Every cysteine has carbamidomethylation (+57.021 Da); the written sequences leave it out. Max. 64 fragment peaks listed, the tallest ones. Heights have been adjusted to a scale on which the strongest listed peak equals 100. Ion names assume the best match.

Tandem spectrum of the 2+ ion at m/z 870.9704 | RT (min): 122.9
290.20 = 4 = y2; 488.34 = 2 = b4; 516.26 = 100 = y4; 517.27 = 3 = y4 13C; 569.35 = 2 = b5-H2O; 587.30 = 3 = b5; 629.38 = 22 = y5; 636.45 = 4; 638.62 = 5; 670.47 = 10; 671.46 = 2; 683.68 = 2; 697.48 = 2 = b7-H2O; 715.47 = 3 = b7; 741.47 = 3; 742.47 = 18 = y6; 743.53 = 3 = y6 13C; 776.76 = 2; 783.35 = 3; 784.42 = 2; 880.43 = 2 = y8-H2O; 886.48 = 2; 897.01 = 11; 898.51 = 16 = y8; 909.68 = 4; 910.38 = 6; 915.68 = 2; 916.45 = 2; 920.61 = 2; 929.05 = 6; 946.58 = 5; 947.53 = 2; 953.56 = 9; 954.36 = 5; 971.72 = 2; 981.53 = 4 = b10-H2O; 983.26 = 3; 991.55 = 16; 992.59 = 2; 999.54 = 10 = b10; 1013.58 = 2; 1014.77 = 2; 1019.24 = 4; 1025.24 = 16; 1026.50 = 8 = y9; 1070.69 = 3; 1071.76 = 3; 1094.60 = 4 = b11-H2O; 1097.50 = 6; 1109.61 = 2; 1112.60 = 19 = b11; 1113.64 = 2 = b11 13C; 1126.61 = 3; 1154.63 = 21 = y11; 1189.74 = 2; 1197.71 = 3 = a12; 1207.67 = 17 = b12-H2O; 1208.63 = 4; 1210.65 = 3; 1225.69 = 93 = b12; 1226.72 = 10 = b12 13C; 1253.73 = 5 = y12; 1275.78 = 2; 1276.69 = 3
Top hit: TSWLVGAQGVLIPEDR
P(correct): 0.99
Modifications: none
Theoretical neutral mass: 1739.9206 Da
Explained intensity: 69%
Backbone bonds with an ion: 8 of 15
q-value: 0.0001
Observed mass: 1739.926 Da

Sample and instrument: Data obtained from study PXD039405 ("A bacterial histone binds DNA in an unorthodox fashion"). Experimental condition: organism: Bdellovibrio bacteriovorus; material: cells; extract: sucrose gradient top fraction (soluble cytosolic proteins); method: LTQ Orbitrap Velos, CID, 120 min stepped gradient. Digestion protease: trypsin. How were the ions fragmented? By CID. MS2 resolution: low (0.5 m/z tolerance).